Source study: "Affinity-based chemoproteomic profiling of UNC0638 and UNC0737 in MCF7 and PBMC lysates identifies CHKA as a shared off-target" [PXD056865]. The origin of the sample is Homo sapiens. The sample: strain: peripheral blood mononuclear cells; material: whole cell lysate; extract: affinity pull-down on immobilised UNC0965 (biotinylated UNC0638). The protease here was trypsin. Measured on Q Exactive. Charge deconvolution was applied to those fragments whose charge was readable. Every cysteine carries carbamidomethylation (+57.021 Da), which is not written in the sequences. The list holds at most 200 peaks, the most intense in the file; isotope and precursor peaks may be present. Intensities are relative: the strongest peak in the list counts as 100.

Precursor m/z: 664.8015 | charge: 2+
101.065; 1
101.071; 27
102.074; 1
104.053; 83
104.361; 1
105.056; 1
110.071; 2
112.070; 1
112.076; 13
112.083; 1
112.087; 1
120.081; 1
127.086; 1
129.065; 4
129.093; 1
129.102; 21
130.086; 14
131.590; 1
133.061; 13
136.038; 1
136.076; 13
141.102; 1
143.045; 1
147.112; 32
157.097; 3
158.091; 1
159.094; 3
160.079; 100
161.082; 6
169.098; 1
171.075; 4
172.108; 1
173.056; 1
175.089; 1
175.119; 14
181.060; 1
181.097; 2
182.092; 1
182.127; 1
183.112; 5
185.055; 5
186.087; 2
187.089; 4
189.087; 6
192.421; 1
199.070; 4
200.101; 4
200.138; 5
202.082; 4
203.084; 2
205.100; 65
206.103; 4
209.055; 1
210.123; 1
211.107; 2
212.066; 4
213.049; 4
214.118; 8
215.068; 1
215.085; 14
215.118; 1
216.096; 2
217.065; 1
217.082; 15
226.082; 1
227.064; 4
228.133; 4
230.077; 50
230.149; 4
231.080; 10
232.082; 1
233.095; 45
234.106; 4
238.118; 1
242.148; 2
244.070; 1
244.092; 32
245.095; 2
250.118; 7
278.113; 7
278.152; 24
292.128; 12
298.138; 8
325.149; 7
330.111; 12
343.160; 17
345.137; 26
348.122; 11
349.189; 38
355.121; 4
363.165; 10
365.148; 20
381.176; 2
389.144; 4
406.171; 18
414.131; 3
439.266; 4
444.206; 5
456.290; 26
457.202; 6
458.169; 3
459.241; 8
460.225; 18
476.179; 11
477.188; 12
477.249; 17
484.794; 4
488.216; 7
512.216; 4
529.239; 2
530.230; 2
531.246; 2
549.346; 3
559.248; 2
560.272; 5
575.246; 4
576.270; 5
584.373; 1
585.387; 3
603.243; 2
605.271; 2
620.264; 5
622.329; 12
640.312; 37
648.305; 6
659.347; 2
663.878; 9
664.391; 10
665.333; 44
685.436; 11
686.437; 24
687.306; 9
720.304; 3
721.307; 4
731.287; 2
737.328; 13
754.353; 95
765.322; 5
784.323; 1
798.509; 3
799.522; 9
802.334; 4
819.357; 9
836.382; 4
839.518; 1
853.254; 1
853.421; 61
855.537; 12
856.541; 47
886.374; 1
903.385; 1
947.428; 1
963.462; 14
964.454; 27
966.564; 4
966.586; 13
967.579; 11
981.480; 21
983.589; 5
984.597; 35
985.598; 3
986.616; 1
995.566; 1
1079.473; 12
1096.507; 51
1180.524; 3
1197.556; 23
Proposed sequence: MTDQVNYQAMK (0.99)
Error: -1.2 ppm; Share of listed intensity explained: 56%; Source protein: Multimerin-1 (MMRN1, Q13201); Taxon: Homo sapiens; Neutral mass: 1327.588 Da; Order taken from the database: none
Marked peaks: 101.071 Q immonium, 102.074 Q immonium isotope, 104.053 M immonium, 105.056 M immonium isotope, 129.102 y_1-H2O, 130.086 y_1-NH3, 136.076 Y immonium, 147.112 y_1, 172.108 internal QA-CO, 175.089 internal AM-CO, 189.087 internal TD-CO, 199.070 internal TD-H2O, 200.101 internal QA, 200.138 internal QV-CO, 203.084 internal AM, 205.100 a_2, 206.103 a_2 isotope, 214.118 internal VN, 215.085 b_2-H2O, 216.096 internal DQ-CO, 217.082 internal TD, 228.133 internal QV, 233.095 b_2, 244.092 internal DQ, 245.095 internal DQ isotope, 250.118 internal NY-CO, 278.113 internal NY, 278.152 y_2, 292.128 internal YQ, 330.111 b_3-H2O, 343.160 internal DQV, 345.137 internal TDQ, 348.122 b_3, 349.189 y_3, 363.165 internal YQA, 406.171 internal NYQ, 444.206 internal TDQV, 457.202 internal DQVN, 458.169 b_4-H2O, 460.225 y_4-NH3, 476.179 b_4, 477.249 y_4, 575.246 b_5, 640.312 y_5, 737.328 y_6-NH3, 754.353 y_6, 853.421 y_7, 964.454 y_8-NH3, 981.480 y_8, 1079.473 y_9-NH3, 1096.507 y_9, 1180.524 y_10-NH3, 1197.556 y_10